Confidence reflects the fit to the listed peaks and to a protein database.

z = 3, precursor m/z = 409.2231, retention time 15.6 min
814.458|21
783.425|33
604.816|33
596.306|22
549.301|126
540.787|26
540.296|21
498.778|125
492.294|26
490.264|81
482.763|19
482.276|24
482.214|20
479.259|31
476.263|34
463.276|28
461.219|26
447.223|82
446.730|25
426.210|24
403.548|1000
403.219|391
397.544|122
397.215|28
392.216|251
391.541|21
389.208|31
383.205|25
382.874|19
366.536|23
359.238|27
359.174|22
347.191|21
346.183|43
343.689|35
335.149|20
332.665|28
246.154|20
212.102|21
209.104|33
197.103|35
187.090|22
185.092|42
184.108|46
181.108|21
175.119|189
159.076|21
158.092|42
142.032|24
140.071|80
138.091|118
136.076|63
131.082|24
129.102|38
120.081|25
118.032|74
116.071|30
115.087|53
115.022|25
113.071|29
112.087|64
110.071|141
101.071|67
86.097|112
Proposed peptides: {"QTGRPH(+57.02)GFLR": 0.75, "another sequence or form": 0.25}
Fragment assignments:
814.458|21 unknown
783.425|33 y6
604.816|33 unknown
596.306|22 unknown
549.301|126 y9++
540.787|26 y9-NH3++
540.296|21 unknown
498.778|125 y8++
492.294|26 y4
490.264|81 y8-NH3++
482.763|19 unknown
482.276|24 unknown
482.214|20 unknown
479.259|31 unknown
476.263|34 unknown
463.276|28 unknown
461.219|26 b8-NH3++
447.223|82 unknown
446.730|25 unknown
426.210|24 b4-NH3
403.548|1000 precursor-NH3+++
403.219|391 precursor-H2O+++
397.544|122 unknown
397.215|28 unknown
392.216|251 y6++
391.541|21 unknown
389.208|31 unknown
383.205|25 unknown
382.874|19 unknown
366.536|23 y9+++
359.238|27 unknown
359.174|22 b6-NH3++
347.191|21 unknown
346.183|43 unknown
343.689|35 y5++
335.149|20 unknown
332.665|28 unknown
246.154|20 unknown
212.102|21 b2-H2O
209.104|33 unknown
197.103|35 unknown
187.090|22 unknown
185.092|42 unknown
184.108|46 unknown
181.108|21 unknown
175.119|189 y1
159.076|21 internal TG
158.092|42 y1-NH3
142.032|24 unknown
140.071|80 unknown
138.091|118 unknown
136.076|63 unknown
131.082|24 internal TG-CO
129.102|38 unknown
120.081|25 immonium F
118.032|74 unknown
116.071|30 unknown
115.087|53 unknown
115.022|25 unknown
113.071|29 unknown
112.087|64 immonium R-NH3
110.071|141 immonium H
101.071|67 a1
86.097|112 immonium L/I

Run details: Experimental condition: method: data-dependent acquisition. Peptides were generated by digestion with trypsin. Peptides were fragmented with HCD.